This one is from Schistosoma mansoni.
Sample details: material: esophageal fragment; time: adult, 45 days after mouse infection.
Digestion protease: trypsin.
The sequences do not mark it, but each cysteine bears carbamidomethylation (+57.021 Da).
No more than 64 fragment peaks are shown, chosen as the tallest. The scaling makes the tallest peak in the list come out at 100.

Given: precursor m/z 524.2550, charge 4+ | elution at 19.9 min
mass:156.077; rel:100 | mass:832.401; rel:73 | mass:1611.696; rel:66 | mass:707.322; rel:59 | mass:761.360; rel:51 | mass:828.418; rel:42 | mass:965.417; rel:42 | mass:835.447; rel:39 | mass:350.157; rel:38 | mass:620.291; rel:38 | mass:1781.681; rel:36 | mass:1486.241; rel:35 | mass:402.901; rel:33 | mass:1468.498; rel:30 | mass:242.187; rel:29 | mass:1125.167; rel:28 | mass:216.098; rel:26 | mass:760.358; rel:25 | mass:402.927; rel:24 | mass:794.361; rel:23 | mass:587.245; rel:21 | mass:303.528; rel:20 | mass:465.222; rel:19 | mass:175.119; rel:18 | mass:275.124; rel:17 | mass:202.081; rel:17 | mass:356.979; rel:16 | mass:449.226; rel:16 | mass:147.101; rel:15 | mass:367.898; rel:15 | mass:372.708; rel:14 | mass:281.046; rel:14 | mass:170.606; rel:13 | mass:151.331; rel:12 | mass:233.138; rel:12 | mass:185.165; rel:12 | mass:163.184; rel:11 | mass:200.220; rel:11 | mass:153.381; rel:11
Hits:
1) LKPSSNSNISTGGGSSGNVGHH (0.90)
Chemical formula: C84H136N30O33
Error: +1.1 ppm
Explained intensity: 42%
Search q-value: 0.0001
Observed mass: 2092.991 Da
Residues whose order the peaks leave open: L1-K2, P3-N8, I9-T11, G17-N18, G20-H21
Labelled peaks: y1 156.077 | int(GGS) 202.081 | int(TGG) 216.098 | b2 242.187 | y2-H2O 275.124 | y3 350.157 | y4 449.226 | int(PSSNSN) 587.245 | y6 620.291 | y7 707.322 | y8 794.361 | b8 828.418 | y11 965.417